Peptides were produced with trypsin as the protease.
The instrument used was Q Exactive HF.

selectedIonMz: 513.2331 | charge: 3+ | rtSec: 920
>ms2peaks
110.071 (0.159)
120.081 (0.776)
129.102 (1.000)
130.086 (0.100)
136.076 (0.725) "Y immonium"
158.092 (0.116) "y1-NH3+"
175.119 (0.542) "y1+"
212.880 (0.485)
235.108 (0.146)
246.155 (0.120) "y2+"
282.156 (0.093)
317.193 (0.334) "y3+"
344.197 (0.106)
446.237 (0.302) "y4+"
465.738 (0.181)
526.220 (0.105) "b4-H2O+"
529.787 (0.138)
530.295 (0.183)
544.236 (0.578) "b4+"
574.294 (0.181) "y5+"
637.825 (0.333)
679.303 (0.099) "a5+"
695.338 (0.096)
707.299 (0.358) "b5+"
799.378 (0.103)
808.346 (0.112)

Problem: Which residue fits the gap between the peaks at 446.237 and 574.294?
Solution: That is a gap of 128.057, so it matches glutamine (Q) (residue mass 128.059).

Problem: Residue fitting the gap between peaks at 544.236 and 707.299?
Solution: Here the gap is 163.063, a match for tyrosine (Y) with its residue mass of 163.063.

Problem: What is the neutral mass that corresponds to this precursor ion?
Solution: It is 1536.677 Da, since (m/z − 1.00728) × 3 gives that value.

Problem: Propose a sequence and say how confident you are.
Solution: EREEYEQQEAAR
Certainty: 0.99